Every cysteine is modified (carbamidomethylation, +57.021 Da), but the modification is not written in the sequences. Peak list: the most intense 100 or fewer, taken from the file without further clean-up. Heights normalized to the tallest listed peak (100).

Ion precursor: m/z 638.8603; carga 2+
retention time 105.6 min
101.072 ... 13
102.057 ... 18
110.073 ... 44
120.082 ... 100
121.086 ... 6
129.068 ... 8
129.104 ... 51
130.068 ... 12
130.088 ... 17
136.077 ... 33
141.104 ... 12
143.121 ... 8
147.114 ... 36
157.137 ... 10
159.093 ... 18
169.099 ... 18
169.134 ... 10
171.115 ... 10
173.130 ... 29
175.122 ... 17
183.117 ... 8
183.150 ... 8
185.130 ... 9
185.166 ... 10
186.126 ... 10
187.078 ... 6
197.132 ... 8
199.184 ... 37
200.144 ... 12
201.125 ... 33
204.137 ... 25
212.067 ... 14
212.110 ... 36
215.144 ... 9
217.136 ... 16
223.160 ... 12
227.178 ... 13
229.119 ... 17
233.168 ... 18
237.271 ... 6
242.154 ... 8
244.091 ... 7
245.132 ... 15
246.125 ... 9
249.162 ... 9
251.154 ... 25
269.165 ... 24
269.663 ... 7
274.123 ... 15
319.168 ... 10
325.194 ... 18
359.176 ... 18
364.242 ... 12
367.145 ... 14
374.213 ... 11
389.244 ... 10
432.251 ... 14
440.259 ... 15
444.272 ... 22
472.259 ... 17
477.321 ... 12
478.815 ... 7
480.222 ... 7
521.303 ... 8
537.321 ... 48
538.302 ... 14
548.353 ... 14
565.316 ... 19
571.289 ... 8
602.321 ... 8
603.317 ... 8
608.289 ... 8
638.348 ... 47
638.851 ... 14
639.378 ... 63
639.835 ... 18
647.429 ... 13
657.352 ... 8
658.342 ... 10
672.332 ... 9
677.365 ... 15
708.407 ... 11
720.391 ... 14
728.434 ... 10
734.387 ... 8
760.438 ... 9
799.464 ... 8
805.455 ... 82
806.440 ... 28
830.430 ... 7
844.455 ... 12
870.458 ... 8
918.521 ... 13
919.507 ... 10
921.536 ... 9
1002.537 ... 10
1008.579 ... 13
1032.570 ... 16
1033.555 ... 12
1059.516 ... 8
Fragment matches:
147.114: y_1 +K
204.137: y_2 +G
319.168: y_3 +D
432.251: y_4 +L
708.407: y_6 +YL
805.455: y_7 +P
1032.570: y_9 +NL
565.316: y_10^2 +P
245.132: b_2 +FP
359.176: b_3 +N
472.259: b_4 +L
129.104: y_1-H2O
130.088: y_1-NH3
186.126: y_2-H2O
217.136: a_2
374.213: int. LPY
602.321: int. PYLLD
120.082: F immonium
136.077: Y immonium
121.086: F immonium isotope
Putative peptide: FPNLPYLLDGK
Est. probability: 99%
Modified residues: none
Elemental formula: C62H93N13O16
Theoretical neutral mass: 1275.6863 Da
Backbone bonds with an ion: 9 of 10
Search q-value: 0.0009
Protein: Glutathione S-transferase Mu 3 (GSTM3, P21266)
Protein positions: 61-71
Species: Homo sapiens
Stretches of unproven order: Y6-L7

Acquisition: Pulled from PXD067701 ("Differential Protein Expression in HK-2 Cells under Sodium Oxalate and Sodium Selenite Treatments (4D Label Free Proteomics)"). The sample comes from Homo sapiens. The sample: strain: HK-2; material: cells; treatment: sodium oxalate. Digestion protease: trypsin. The instrument in this experiment was Q Exactive; ions were fragmented by HCD.